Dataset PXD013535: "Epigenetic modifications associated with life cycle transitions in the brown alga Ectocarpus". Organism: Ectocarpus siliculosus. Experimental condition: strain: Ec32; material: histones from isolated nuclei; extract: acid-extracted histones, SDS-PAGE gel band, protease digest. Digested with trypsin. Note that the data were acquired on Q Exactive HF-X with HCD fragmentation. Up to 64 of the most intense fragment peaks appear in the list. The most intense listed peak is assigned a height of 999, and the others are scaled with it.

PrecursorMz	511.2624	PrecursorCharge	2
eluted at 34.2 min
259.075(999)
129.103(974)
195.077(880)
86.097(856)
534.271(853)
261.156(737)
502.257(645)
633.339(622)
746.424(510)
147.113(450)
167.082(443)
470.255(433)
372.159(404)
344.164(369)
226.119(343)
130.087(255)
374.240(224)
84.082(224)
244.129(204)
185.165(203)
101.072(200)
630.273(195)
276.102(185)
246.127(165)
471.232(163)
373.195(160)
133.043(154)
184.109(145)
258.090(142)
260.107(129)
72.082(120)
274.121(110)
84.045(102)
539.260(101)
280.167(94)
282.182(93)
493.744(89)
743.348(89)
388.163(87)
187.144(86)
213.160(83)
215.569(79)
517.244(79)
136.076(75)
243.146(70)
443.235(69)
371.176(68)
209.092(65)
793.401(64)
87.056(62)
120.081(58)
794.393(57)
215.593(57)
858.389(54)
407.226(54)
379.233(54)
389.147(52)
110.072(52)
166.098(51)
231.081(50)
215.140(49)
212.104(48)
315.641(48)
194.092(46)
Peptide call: QM[Oxidation]IVC[Carbamidomethyl]INK 0.99
Modified residues: oxidation on M2 and carbamidomethylation on C5
Formula: C42H76N12O13S2
Error: +0.6 ppm
Share of listed intensity explained: 71%
From protein: Elongation factor 1-alpha (EEF1A2, D7FZS6)
Residues: 147-154
Annotated peaks:
imm(V) 72.08
imm(Q-17) 84.05
imm(K-17) 84.08
imm(L/I) 86.10
imm(N) 87.06
a1 101.07
y1-18 129.10
y1-17 130.09
imm(C(cam)) 133.04
y1 147.11
internal IV-28 185.17
b2-64 212.10
internal IV 213.16
y2-18 243.15
y2-17 244.13
internal C[Carbamidomethyl]I-28 246.13
b2-18 258.09
b2-17 259.08
internal VC[Carbamidomethyl] 260.11
y2 261.16
internal C[Carbamidomethyl]I 274.12
b2 276.10
b3-18 371.18
b3-17 372.16
y3 374.24
internal C[Carbamidomethyl]IN 388.16
b4-17 471.23
prec-18^2 502.26
y4-17 517.24
y4 534.27
b5-18 630.27
y5 633.34
y6 746.42
b7-17 858.39